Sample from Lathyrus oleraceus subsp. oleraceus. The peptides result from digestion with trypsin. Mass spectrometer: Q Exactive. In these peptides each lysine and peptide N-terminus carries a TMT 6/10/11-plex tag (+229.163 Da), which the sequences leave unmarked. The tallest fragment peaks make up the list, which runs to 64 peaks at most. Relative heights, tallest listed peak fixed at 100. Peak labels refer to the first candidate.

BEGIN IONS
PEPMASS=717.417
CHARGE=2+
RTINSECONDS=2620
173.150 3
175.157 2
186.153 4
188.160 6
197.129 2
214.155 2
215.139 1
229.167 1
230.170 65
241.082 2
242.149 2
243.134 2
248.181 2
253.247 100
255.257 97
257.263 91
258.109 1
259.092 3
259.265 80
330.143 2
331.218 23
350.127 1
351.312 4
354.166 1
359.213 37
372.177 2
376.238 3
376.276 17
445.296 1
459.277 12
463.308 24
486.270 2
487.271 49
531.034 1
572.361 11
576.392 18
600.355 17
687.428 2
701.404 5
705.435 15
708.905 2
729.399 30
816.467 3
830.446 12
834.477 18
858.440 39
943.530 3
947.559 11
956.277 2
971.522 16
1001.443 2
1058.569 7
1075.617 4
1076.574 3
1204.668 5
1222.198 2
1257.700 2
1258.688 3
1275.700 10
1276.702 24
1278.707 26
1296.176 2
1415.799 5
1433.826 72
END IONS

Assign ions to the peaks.
m/z 230.170: tag ion
m/z 331.218: a1
m/z 354.166: int(IEE-H2O)
m/z 359.213: b1
m/z 372.177: int(IEE)
m/z 376.276: y1
m/z 445.296: y2-H2O
m/z 459.277: a2
m/z 463.308: y2
m/z 487.271: b2
m/z 572.361: a3
m/z 576.392: y3
m/z 600.355: b3
m/z 687.428: y4-H2O
m/z 701.404: a4
m/z 705.435: y4
m/z 708.905: parent-NH3^2
m/z 729.399: b4
m/z 816.467: y5-H2O
m/z 830.446: a5
m/z 834.477: y5
m/z 858.440: b5
m/z 943.530: a6
m/z 947.559: y6
m/z 971.522: b6
m/z 1075.617: y7
m/z 1433.826: parent

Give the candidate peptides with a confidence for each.
EQIEELSK
Reliability: secure

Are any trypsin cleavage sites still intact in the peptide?
None present.

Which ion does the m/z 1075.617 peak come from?
The annotation at m/z 1075.617 is y7, which stands for the last 7 residues (QIEELSK), charge 1+.

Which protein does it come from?
Cupin type-1 domain-containing protein (KIW84_033460, A0A9D5B356, Pisum sativum), residues 226 to 233; the same sequence is also encoded elsewhere (other genes: 7).

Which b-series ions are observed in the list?
b1, b2, b3, b4, b5 and b6.